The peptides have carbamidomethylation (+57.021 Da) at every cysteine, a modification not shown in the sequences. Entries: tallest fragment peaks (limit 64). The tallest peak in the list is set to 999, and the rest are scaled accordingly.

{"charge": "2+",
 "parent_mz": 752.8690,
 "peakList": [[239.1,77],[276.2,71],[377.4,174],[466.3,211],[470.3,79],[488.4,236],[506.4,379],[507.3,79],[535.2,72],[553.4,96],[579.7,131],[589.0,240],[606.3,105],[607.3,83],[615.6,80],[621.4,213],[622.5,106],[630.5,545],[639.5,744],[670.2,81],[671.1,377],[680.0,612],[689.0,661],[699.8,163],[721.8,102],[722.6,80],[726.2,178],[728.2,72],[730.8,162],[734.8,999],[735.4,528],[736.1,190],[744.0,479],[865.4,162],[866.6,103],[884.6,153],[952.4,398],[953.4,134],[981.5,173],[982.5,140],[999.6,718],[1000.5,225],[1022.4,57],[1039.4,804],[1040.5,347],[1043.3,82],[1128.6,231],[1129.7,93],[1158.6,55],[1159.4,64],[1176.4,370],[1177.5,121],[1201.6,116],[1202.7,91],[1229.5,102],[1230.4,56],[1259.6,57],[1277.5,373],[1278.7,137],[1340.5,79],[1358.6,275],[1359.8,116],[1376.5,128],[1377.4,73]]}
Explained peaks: 276.2 y2; 506.4 y4; 621.4 y5; 865.4 y7; 952.4 y8; 1039.4 y9; 1176.4 y10; 589.0 y10^2; 1277.5 y11; 639.5 y11^2; 1376.5 y12; 689.0 y12^2; 466.3 b4; 553.4 b5; 884.6 b8; 999.6 b9; 1128.6 b10; 1229.5 b11; 615.6 b11^2; 1358.6 b12; 488.4 y4-18; 1022.4 y9-17; 1158.6 y10-18; 1159.4 y10-17; 1259.6 y11-18; 535.2 b5-18; 866.6 b8-18; 981.5 b9-18; 1340.5 b12-18; 1201.6 a11; 377.4 y3 or b7^2; 680.0 b12^2 or y12-18^2; 735.4 b7-18 or y6-17; 744.0 parent-18^2; 507.3 y4 13C; 622.5 y5 13C; 953.4 y8 13C; 1000.5 b9 13C; 1040.5 y9 13C; 1129.7 b10 13C; 1177.5 y10 13C; 1230.4 b11 13C; 1278.7 y11 13C; 1359.8 b12 13C; 1377.4 y12 13C
Candidate: KVTHSSLMDETEK
ID confidence: secure, 99%
Modified residues: none
Molecular formula: C62H105N17O24S
Theoretical neutral mass: 1503.7239 Da
Precursor error: -0.3 ppm
Intensity explained: 74%

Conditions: The sample was sourced from Oryza sativa. Experimental condition: material: undifferentiated cultured cells; extract: tryptic digest. Peptides were generated by digestion with trypsin. The instrument in this experiment was LTQ Orbitrap. MS2 resolution: low (0.5 m/z tolerance).